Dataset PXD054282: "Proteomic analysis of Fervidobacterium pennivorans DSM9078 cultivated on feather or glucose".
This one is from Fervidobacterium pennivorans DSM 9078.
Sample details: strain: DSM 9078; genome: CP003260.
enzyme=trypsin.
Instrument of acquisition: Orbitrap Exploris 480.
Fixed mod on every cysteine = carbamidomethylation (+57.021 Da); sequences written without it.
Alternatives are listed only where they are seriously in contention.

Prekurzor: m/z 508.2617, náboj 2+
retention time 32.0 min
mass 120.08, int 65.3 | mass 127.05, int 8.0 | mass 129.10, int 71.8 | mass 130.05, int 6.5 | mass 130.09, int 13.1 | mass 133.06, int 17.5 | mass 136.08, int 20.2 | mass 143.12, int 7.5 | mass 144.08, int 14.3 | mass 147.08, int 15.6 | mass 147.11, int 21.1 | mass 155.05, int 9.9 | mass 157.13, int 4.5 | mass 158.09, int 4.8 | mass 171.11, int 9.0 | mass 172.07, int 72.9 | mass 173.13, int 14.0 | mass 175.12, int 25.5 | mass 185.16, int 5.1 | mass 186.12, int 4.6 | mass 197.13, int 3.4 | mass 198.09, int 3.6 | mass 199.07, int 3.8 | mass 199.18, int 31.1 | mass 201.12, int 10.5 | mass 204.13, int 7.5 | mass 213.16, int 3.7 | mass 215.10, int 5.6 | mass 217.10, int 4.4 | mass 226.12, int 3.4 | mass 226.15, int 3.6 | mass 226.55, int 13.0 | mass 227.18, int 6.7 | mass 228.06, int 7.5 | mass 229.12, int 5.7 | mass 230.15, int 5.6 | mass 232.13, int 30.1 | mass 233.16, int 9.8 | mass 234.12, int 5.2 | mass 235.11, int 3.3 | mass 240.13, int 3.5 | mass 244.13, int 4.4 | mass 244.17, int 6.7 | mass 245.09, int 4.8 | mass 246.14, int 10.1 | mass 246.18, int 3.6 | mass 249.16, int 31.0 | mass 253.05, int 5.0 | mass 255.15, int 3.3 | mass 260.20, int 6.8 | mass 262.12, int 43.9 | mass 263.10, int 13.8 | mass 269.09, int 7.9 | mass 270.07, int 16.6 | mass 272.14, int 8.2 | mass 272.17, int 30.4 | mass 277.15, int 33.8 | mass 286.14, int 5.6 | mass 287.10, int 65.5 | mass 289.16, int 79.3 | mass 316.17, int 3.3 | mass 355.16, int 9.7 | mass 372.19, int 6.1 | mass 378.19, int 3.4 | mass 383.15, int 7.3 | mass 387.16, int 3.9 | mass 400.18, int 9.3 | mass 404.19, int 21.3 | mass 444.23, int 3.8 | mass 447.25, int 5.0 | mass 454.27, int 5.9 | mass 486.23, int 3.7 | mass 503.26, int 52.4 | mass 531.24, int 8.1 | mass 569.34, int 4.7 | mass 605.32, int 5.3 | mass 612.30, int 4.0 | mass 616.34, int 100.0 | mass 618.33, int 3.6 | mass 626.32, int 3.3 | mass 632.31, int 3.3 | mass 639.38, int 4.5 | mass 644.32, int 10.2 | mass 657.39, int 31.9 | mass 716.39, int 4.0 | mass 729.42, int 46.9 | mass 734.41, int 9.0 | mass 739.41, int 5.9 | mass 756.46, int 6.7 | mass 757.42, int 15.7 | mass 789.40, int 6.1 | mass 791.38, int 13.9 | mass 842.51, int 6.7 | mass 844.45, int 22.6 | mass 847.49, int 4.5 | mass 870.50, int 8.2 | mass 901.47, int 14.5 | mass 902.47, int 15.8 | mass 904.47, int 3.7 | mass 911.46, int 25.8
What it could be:
1) NGDILVDNR: 99%
Formula: C41H70N14O16
Theoretical neutral mass: 1014.5094 Da
Precursor mass error: -0.6 ppm
Share of listed intensity explained: 41%
Cleavages seen: 8 of 8
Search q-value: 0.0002
Protein match: EF-hand domain-containing protein (Ferpe_1780, H9UE90)
Location: 224-232
Assignments:
mz,ion
144.08,a2
155.05,b2-NH3
158.09,y1-NH3
172.07,b2
175.12,y1
269.09,b3-H2O
270.07,b3-NH3
272.14,y2-NH3
286.14,int(GDI)
287.10,b3
289.16,y2
372.19,a4
383.15,b4-NH3
387.16,y3-NH3
400.18,b4
404.19,y3
486.23,y4-NH3
503.26,y4
616.34,y5
729.42,y6
844.45,y7
901.47,y8
902.47,y8 M+1